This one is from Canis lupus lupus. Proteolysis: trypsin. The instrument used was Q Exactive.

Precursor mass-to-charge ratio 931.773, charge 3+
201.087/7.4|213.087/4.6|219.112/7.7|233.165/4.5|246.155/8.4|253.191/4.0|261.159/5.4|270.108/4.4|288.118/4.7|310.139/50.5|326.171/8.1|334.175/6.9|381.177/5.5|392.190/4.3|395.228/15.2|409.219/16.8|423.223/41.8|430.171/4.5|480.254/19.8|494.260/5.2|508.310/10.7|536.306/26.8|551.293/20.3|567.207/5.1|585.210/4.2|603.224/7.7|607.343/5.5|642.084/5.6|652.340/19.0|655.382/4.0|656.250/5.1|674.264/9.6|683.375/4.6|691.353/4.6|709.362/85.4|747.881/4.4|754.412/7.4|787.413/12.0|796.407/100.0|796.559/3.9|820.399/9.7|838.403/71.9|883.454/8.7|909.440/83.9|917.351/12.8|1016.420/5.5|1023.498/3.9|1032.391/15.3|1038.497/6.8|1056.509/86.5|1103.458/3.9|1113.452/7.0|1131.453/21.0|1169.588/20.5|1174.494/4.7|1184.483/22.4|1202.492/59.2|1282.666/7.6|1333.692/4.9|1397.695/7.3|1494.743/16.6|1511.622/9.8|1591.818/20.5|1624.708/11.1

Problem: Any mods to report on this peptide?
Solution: Nope.

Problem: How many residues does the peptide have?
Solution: Number of residues: 27.

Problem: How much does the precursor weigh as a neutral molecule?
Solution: The calculation (m/z − 1.00728) × 3 returns 2792.297 Da.

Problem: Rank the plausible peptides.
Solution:
1. AEGESEAGWDVAPPDLLFAEGTAAYAR	secure, 99%

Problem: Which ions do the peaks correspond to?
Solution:
  246.155 y2 +AR
  409.219 y3 +Y
  480.254 y4 +A
  551.293 y5 +A
  652.340 y6 +T
  709.362 y7 +G
  838.403 y8 +E
  909.440 y9 +A
  1056.509 y10 +F
  1169.588 y11 +L
  1282.666 y12 +L
  1397.695 y13 +D
  1494.743 y14 +P
  747.881 y14²⁺
  1591.818 y15 +P
  796.407 y15²⁺
  201.087 b2 +AE
  603.224 b6
  674.264 b7 +A
  917.351 b9 +GW
  1032.391 b10 +D
  1131.453 b11 +V
  1202.492 b12 +A
  1511.622 b15 +PPD
  1624.708 b16 +L
  392.190 y3-NH3
  691.353 y7-H2O
  820.399 y8-H2O
  1038.497 y10-H2O
  1023.498 y19-NH3²⁺
  585.210 b6-H2O
  656.250 b7-H2O
  1113.452 b11-H2O
  1184.483 b12-H2O
  1103.458 a11
  1174.494 a12
  213.087 PD internal
  219.112 FA internal
  233.165 LF-CO internal
  261.159 LF internal
  270.108 SEA-H2O internal
  288.118 SEA internal
  310.139 PPD internal
  326.171 PDL internal
  381.177 APPD internal
  423.223 PPDL internal
  430.171 AGWD internal
  536.306 PPDLL internal
  683.375 PPDLLF internal

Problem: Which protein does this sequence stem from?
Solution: procollagen-proline 3-dioxygenase (A0A8C0YS35), residues 79 to 105; the same sequence is also encoded elsewhere (other genes: 4).

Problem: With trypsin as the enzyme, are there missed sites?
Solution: Zero missed sites.

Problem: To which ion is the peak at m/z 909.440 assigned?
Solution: Assignment for m/z 909.440: y9, i.e. the last 9 residues (AEGTAAYAR), charge 1+.

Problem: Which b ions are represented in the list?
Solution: b2, b6, b7, b9, b10, b11, b12, b15 and b16.